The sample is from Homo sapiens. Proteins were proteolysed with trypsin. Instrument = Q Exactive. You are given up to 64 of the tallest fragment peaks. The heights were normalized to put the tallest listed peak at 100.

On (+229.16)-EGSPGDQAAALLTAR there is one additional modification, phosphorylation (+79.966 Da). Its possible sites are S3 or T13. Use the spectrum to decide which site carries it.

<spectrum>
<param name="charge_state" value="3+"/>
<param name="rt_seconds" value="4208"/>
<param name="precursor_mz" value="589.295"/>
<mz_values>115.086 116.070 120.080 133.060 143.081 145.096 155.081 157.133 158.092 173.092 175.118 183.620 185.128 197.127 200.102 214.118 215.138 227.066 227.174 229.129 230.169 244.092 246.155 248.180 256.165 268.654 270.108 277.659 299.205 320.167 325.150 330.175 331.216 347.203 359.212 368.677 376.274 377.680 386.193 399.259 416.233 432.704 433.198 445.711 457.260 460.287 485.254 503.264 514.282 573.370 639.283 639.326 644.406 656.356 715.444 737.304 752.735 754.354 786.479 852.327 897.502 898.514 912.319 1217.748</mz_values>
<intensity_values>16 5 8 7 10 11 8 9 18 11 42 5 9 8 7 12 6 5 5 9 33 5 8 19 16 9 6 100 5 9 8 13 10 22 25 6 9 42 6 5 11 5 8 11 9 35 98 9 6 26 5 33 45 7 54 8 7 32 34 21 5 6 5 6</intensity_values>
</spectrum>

The location is S3: (+229.16)-EGS(+79.97)PGDQAAALLTAR. Localization to S3 is in line with y4 at 460.287, y6 at 644.406 and y7 at 715.444; localization to T13 is not.

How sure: 99%
Peak labels: int. AA-CO (115.086), int. AA (143.081), int. TA-CO (145.096), int. PG (155.081), int. AL-CO (157.133), y1-NH3 (158.092), int. TA (173.092), y1 (175.118), int. AL (185.128), int. LT-H2O (197.127), int. QA (200.102), int. AAA (214.118), int. LT (215.138), int. LL (227.174), y2-NH3 (229.129), whole tag (230.169), int. DQ (244.092), y2 (246.155), int. AAL (256.165), int. PGD (270.108), y3-NH3 (330.175), a1 (331.216), y3 (347.203), b1 (359.212), int. ALLT (399.259), b2 (416.233), y4 (460.287), b3-H3PO4 (485.254), y5 (573.370), b5-H3PO4 (639.326), y6 (644.406), y7 (715.444), b5 (737.304), b6-H3PO4 (754.354), y8 (786.479), b6 (852.327)